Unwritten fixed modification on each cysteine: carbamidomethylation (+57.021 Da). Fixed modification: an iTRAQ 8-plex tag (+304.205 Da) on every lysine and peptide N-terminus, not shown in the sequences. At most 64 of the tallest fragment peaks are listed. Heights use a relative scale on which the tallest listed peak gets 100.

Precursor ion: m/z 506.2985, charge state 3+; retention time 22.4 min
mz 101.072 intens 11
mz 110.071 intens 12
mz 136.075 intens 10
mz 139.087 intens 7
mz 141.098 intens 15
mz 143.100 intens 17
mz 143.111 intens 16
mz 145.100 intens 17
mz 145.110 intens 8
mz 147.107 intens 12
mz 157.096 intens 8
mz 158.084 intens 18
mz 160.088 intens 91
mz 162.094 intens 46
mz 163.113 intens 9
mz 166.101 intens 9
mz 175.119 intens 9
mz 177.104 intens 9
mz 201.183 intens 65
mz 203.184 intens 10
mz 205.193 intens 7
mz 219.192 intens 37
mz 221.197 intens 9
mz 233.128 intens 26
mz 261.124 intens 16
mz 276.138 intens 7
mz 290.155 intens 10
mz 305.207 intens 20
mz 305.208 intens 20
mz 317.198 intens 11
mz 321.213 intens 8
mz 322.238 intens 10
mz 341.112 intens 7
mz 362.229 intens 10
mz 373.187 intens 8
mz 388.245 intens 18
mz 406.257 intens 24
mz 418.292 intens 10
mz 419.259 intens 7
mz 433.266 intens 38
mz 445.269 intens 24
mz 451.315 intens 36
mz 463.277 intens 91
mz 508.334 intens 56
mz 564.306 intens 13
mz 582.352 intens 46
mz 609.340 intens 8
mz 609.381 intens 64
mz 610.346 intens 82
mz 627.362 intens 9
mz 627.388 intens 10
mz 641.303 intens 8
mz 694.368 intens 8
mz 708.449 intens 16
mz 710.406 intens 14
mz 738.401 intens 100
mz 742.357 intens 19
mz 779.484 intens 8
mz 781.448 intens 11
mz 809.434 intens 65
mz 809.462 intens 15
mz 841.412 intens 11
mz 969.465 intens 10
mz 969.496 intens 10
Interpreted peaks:
451.315  y1 +K
508.334  y2 +G
609.381  y3 +T
708.449  y4 +V
779.484  y5 +A
406.257  b1 +T
463.277  b2 +G
610.346  b3 +F
738.401  b4 +Q
809.434  b5 +A
445.269  b2-H2O
582.352  a3
710.406  a4
781.448  a5
305.208  intact tag
Rank 1: TGFQAVTGK, confident, 99%
Modified residues: only the fixed ones
Formula: C54[13C]14H113N17[15N]2O19
Theoretical neutral mass: 1515.8871 Da
Share of listed intensity explained: 46%
Cleavages seen: 8 of 8
Source protein: Eukaryotic translation initiation factor 2 subunit 2 (Eif2s2, Q99L45)
Location: 314-322
Organism: Mus musculus

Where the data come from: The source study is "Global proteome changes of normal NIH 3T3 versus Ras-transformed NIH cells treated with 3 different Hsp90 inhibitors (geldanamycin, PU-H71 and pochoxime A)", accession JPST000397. Species sampled: Mus musculus. Experimental condition: material: cultured fibroblast cells; time: 24 h treatment; medium: DMEM with 10% fetal bovine serum; mixed in run: normal NIH-3T3 and Ras-transformed NIH-3T3 cells treated with vehicle (DMSO), geldanamycin, PU-H71 or pochoxime A. Digestion protease: trypsin. Instrument for these spectra: TripleTOF 5600.